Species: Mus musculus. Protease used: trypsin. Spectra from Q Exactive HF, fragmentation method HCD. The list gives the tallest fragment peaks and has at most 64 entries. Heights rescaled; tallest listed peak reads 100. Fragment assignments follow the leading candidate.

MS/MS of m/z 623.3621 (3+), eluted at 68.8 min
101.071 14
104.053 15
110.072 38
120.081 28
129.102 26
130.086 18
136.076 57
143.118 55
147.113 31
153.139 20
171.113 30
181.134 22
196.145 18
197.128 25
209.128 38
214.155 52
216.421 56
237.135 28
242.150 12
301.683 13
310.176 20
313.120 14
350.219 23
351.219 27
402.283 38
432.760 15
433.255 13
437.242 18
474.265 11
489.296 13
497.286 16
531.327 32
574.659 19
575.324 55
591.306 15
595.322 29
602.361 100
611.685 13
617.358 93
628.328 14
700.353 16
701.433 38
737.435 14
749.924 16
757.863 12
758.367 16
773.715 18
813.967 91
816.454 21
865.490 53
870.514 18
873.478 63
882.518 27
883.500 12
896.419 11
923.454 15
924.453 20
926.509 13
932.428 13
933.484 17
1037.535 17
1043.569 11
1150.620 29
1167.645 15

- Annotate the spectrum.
  147.113 = y1+ +K, 402.283 = y3+ +VR, 531.327 = y4+ +E, 602.361 = y5+ +A, 301.683 = y5++, 701.433 = y6+ +V, 351.219 = y6++, 816.454 = y7+ +D, 873.478 = y8+ +G, 437.242 = y8++, 813.967 = y16++, 870.514 = y17++ +I, 242.150 = b2+ +QI, 882.518 = b9+, 1167.645 = b12+ +LGD, 129.102 = y1-H2O+, 130.086 = y1-NH3+, 737.435 = b7-NH3+, 865.490 = b9-NH3+, 432.760 = b9-H2O++, 489.296 = b10-H2O++, 1150.620 = b12-NH3+, 575.324 = b12-H2O++, 101.071 = a1+, 214.155 = a2+, 617.358 = prec-H2O+++, 143.118 = int. GI-CO, 171.113 = int. GI

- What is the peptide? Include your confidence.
  QISVRGIAGLGDVAEVRK (secure)

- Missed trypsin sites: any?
  Missed after R5 and R17; count 2.

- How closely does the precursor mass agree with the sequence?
  From the calculated m/z, 623.3619, an error of +0.3 ppm follows.